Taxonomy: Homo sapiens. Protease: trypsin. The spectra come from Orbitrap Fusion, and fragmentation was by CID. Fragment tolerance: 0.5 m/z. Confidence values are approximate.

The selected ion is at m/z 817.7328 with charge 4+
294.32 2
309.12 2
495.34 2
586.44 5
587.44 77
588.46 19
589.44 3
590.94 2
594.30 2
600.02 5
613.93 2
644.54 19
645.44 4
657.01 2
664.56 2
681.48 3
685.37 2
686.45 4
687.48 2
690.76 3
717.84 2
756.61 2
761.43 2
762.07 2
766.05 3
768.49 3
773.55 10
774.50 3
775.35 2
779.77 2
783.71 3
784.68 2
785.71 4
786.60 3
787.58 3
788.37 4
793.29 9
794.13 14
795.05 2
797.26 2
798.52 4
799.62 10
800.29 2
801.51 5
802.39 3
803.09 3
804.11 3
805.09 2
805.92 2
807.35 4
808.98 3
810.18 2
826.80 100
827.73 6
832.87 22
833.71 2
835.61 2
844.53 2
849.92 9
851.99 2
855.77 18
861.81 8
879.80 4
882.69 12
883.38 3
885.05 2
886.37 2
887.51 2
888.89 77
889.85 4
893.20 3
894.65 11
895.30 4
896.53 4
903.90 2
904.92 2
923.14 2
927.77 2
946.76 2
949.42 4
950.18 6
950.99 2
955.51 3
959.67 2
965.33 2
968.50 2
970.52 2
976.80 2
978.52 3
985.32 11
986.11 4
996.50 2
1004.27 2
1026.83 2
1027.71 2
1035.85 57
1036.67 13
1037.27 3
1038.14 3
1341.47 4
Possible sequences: {"[+229.1629]-LSVGAVSSK[+229.1629]PTTPTIATPQTVSVPNK[+229.1629]": 0.99}
Elemental formula: C137[13C]12H254N33[15N]3O44; Monoisotopic mass: 3266.9058 Da; Mass error: -1.1 ppm; Bond coverage: 10 of 25; Protein's organism: Homo sapiens; Residues the ladder does not order: L1-G4, A5-K9, P10-T12, I15-A16, P18-V21, P24-K26
Peak labels: b4 at 586.44, y3 at 587.44, y3 isotope at 588.46, b9++ at 644.54, y4 at 686.45, y4 isotope at 687.48, y5 at 773.55, y5 isotope at 774.50, y13++ at 793.29, b12++ at 794.13, b14++ at 893.20, b16++ at 985.32, b17++ at 1035.85, b23++ at 1341.47